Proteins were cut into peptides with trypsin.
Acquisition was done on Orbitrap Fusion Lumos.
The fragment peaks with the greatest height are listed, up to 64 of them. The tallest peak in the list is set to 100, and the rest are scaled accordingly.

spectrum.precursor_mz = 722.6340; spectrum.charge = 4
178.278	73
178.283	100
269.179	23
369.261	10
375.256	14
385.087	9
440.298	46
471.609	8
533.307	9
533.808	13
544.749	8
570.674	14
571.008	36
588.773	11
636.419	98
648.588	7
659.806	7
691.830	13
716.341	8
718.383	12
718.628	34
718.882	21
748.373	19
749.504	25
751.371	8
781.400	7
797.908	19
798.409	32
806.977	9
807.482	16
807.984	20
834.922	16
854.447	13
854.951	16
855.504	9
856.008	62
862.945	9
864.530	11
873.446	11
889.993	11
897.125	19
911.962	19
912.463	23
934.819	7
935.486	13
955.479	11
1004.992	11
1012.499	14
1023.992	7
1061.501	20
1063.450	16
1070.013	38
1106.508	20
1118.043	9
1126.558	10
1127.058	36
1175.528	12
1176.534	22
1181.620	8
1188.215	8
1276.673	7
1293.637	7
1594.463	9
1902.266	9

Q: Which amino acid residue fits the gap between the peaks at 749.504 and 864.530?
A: The gap amounts to 115.026; the matching residue is aspartate (D) at residue mass 115.027.

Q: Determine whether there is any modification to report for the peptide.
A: Modifications to report: none.

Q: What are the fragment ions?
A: 269.18 is b5++; 369.26 is b3; 375.26 is b7++; 440.30 is b4; 533.31 is b10++; 544.75 is y10-H2O++; 636.42 is b6; 691.83 is y12++; 718.38 is prec-NH3++++; 718.63 is prec-NH3++++ isotope; 718.88 is prec-NH3++++ 2nd isotope; 748.37 is y13++; 749.50 is b7; 751.37 is y20+++; 797.91 is y14++; 798.41 is y14++ isotope; 854.45 is y15++; 854.95 is y15++ isotope; 864.53 is b8; 911.96 is y16++; 912.46 is y16++ isotope; 955.48 is y17++; 1012.50 is y18++; 1061.50 is y19-NH3++; 1070.01 is y19++; 1106.51 is y10; 1118.04 is y20-NH3++; 1126.56 is y20++

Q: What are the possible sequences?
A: RVLAPVIDNSDIVLYLSSNGVDEDRK
Chance of being right: 99%

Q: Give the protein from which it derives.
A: SPbeta prophage-derived uncharacterized protein YorG (yorG, O31907), residues 166 to 191.

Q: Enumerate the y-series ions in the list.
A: y10, y12, y13, y14, y15, y16, y17, y18, y19 and y20.